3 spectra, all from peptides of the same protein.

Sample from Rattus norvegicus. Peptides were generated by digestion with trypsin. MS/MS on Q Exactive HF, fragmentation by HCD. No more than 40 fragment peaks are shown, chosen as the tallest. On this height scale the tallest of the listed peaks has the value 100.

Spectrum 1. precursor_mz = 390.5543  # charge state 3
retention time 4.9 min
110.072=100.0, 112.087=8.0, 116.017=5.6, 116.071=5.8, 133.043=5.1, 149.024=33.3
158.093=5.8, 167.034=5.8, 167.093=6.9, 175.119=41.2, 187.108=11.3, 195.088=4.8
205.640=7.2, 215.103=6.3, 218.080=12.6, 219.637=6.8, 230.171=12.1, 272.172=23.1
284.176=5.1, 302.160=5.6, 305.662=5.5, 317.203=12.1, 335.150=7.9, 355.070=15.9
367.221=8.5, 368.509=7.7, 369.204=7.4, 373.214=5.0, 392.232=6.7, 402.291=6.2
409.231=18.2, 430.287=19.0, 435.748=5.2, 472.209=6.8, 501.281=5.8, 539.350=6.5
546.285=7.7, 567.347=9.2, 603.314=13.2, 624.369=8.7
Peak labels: 110.072 = imm. H, 112.087 = imm. R-NH3, 158.093 = y1-NH3+, 167.093 = int(HG-CO), 175.119 = y1+, 195.088 = int(HG), 230.171 = intact tag, 272.172 = y2+, 284.176 = b3++, 302.160 = y5++, 317.203 = b1+, 402.291 = a2+, 409.231 = y3+, 430.287 = b2+, 539.350 = a3+, 546.285 = y4+, 567.347 = b3+, 603.314 = y5+, 624.369 = b4+
Best candidate: [TMT6plex]-SLHGHHPR
Estimated confidence: confident, 99%

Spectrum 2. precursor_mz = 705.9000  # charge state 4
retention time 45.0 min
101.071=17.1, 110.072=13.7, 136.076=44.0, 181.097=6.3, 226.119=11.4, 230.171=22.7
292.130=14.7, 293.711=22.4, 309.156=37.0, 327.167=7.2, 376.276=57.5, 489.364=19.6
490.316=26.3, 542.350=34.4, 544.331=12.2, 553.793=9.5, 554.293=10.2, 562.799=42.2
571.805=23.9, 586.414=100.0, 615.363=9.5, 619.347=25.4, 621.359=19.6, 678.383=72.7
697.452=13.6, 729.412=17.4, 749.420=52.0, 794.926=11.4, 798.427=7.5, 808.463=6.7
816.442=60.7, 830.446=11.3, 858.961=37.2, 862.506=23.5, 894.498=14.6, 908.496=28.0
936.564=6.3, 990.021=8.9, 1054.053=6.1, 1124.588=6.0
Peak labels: 101.071 = imm. Q, 110.072 = imm. H, 136.076 = imm. Y, 226.119 = int(QP), 230.171 = intact tag, 292.130 = int(YQ), 293.711 = y3++, 376.276 = y1+, 489.364 = y2+, 542.350 = b3+, 586.414 = y3+, 697.452 = y4-NH3+, 794.926 = b13++, 830.446 = b14++, 858.961 = b15++, 908.496 = b16++, 936.564 = b7+, 990.021 = b17++, 1054.053 = b18++
Best candidate: [TMT6plex]-LAQPPSLVVDSHDAGVYQQPLK[TMT6plex]
Estimated confidence: confident, 99%
Another precursor seems to contribute: [TMT6plex]-NTVANSPQTLLAGMNK[TMT6plex], charge 3, m/z 706.40; its peaks: 490.316 = y2+, 544.331 = b3+, 615.363 = b4+, 621.359 = y3+, 678.383 = y4+, 729.412 = b5+, 749.420 = y5+, 816.442 = b6+, 862.506 = y6+

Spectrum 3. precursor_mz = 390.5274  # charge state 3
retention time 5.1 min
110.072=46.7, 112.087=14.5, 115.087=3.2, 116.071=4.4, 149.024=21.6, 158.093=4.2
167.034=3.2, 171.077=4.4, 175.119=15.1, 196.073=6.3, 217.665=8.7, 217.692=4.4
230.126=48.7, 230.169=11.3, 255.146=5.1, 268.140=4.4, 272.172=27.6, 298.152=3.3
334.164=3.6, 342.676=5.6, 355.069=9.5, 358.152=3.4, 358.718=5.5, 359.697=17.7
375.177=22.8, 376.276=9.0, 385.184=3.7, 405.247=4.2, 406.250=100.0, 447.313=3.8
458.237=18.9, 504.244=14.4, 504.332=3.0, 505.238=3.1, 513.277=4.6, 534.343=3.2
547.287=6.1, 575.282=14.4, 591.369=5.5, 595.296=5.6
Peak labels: 110.072 = imm. H, 112.087 = imm. R-NH3, 158.093 = y1-NH3+, 175.119 = y1+, 230.169 = intact tag, 255.146 = y2-NH3+, 272.172 = y2+, 298.152 = y5++, 385.184 = b5++, 458.237 = y4+, 504.244 = b2+, 547.287 = a3+, 575.282 = b3+, 595.296 = y5+
Best candidate: [TMT6plex]-C[Carbamidomethyl]NAHGEPR
Estimated confidence: confident, 99%

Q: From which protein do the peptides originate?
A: RBR-type E3 ubiquitin transferase (Rnf31, E9PU29).

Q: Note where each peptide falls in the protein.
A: CNAHGEPR (58-65), LAQPPSLVVDSHDAGVYQQPLK (372-393), SLHGHHPR (911-918).

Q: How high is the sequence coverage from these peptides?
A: Sequence coverage: 38/1062 residues, 4%.